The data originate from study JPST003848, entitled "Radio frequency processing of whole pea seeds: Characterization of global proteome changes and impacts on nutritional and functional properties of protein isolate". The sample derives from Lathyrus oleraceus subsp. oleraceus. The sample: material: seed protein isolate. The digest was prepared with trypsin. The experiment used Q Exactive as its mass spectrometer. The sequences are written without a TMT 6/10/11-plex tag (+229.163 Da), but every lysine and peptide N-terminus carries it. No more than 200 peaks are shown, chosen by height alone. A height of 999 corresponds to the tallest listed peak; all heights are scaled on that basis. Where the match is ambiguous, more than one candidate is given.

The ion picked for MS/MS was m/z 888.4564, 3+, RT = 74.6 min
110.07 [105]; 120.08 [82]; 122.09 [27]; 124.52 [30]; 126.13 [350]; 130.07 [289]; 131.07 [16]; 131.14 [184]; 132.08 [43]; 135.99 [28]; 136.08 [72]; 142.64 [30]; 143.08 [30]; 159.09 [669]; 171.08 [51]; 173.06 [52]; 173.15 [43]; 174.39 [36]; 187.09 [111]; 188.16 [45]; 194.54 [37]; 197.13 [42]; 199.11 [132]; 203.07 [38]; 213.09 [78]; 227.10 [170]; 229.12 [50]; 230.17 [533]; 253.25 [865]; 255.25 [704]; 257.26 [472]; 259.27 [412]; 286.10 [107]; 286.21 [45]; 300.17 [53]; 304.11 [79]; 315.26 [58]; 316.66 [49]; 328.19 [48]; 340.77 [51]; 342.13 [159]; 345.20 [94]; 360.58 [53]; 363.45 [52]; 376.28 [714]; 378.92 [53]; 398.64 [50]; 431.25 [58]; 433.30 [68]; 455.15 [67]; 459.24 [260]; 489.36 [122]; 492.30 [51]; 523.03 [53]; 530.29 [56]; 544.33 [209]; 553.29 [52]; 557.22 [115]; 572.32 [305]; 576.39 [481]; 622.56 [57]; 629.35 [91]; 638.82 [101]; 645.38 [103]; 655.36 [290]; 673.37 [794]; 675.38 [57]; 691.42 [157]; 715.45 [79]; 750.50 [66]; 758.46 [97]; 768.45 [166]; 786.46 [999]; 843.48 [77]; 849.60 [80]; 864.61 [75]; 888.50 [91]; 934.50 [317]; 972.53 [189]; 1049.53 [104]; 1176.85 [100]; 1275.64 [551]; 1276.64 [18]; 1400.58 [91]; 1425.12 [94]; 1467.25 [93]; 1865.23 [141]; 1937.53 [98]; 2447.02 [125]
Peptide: DNLTLWTSDLPEDGGEDSIK (98%)
PTMs: only the fixed ones | Intensity explained: 59% | Organism: Pisum sativum
Ion assignments: 126.13 reporter; 131.14 reporter; 159.09 immonium W; 173.06 internal DG; 199.11 internal PE-CO; 203.07 internal SD; 227.10 internal PE; 229.12 internal DL; 230.17 tag ion; 286.10 internal TSD-H2O; 300.17 internal LW; 304.11 internal TSD; 342.13 internal PED; 345.20 b1; 376.28 y1; 431.25 a2; 459.24 b2; 489.36 y2; 544.33 a3; 572.32 b3; 576.39 y3; 645.38 a4; 655.36 b4-H2O; 673.37 b4; 691.42 y4; 758.46 a5; 768.45 b5-H2O; 786.46 b5; 934.50 y7; 972.53 b6; 1049.53 y8; 1275.64 b9; 1276.64 b9 isotope